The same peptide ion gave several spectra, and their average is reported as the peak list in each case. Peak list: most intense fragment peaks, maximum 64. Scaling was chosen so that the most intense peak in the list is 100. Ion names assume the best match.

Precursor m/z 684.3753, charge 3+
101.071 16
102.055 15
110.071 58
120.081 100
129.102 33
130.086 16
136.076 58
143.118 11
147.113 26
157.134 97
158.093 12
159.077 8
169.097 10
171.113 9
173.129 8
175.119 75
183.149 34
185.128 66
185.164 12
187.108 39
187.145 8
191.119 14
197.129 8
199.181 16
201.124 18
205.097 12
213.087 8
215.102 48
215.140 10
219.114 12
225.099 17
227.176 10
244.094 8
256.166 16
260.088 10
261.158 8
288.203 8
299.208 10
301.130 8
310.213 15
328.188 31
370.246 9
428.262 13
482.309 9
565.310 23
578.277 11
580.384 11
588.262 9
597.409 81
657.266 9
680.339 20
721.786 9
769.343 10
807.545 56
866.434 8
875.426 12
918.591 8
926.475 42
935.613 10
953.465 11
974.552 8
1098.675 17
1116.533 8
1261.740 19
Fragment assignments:
| m/z | ion |
|---|---|
| 175.119 | y1 |
| 288.203 | y2 |
| 597.409 | y5 |
| 299.208 | y5++ |
| 807.545 | y7 |
| 935.613 | y8 |
| 1098.675 | y9 |
| 1261.740 | y10 |
| 185.128 | b2 |
| 256.166 | b3 |
| 158.093 | y1-NH3 |
| 370.246 | y3-NH3 |
| 580.384 | y5-NH3 |
| 157.134 | a2 |
| 191.119 | AF-CO internal |
| 219.114 | AF internal |
| 225.099 | SH internal |
| 301.130 | HY internal |
| 310.213 | PLV internal |
| 101.071 | imm(Q) |
| 110.071 | imm(H) |
| 120.081 | imm(F) |
| 136.076 | imm(Y) |
Call: ALAFYSHYYQPLPLVLR (0.99)
Formula: C101H147N23O23
Monoisotopic mass: 2050.1040 Da
Explained intensity: 56%
Taxon: Escherichia coli
Residues the ladder does not order: A1-L2, F4-H7, P11-L12, P13-V15

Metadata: The sample originates from Escherichia coli. Fragmentation type: HCD.